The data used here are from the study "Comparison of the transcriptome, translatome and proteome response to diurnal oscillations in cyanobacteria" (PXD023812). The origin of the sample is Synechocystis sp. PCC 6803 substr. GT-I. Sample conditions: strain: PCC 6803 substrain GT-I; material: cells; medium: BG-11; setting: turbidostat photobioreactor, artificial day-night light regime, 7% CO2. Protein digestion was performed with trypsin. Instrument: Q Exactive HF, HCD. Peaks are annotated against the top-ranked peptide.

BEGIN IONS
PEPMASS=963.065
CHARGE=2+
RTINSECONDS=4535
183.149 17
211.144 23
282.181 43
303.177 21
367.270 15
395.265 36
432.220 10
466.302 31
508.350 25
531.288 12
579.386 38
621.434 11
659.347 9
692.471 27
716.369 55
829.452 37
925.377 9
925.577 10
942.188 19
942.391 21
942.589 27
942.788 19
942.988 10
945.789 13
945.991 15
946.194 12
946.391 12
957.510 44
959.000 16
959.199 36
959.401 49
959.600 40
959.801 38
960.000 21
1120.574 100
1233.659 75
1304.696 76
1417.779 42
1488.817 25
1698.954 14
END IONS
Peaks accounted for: 303.177 is y3 +GAR, 432.220 is y4 +E, 531.288 is y5 +V, 659.347 is y6 +Q, 716.369 is y7 +G, 829.452 is y8 +L, 957.510 is y9 +Q, 1120.574 is y10 +Y, 1233.659 is y11 +L, 1304.696 is y12 +A, 1417.779 is y13 +L, 1488.817 is y14 +A, 1698.954 is y16 +PL, 508.350 is b5, 621.434 is b6 +L, 692.471 is b7 +A, 183.149 is internal-LP-CO, 211.144 is internal-LP, 282.181 is internal-PLA, 395.265 is internal-LPLA, 466.302 is internal-PLALA, 579.386 is internal-PLALAL
Best match: LLPLALALYQLGQVEGAR (99%)
Mods: none
Formula: C89H149N23O24
Calculated monoisotopic mass: 1924.1146 Da
Bonds covered: 13 of 17
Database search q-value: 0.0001
Protein match: Slr0038 protein (slr0038, Q55457)
Taxon: Synechocystis sp.
Neutral mass: 1924.115 Da
Order not fixed by the main ion series: P3-L4, G16-R18